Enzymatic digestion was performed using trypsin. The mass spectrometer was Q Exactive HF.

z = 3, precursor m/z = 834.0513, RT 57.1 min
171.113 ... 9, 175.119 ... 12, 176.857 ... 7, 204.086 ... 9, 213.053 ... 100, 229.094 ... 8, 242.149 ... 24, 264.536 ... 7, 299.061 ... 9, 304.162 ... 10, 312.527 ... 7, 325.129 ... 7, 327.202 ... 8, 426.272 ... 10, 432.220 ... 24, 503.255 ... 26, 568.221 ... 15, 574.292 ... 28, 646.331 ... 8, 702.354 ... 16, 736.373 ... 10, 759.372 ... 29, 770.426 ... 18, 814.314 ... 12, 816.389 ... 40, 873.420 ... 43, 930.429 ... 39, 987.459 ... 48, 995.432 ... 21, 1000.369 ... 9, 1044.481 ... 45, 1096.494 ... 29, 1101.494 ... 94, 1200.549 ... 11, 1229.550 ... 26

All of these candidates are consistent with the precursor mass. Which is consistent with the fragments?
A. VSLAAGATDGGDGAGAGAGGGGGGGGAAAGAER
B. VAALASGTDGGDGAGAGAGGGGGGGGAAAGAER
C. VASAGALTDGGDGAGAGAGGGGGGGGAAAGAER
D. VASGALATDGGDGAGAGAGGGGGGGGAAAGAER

Pick B, VAALASGTDGGDGAGAGAGGGGGGGGAAAGAER. The matched b and y ions number 15 for A, 18 for B, 16 for C and 16 for D.

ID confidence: 0.99
What each peak is:
1101.494 → y15
987.459 → y13
1044.481 → y14
873.420 → y11
816.389 → y10
930.429 → y12
759.372 → y9
574.292 → y6
503.255 → y5
1229.550 → y17
242.149 → b3
432.220 → y4
702.354 → y8
175.119 → y1
1200.549 → b15
426.272 → b5
304.162 → y2
171.113 → b2
229.094 → internal-GGGG
327.202 → internal-AALA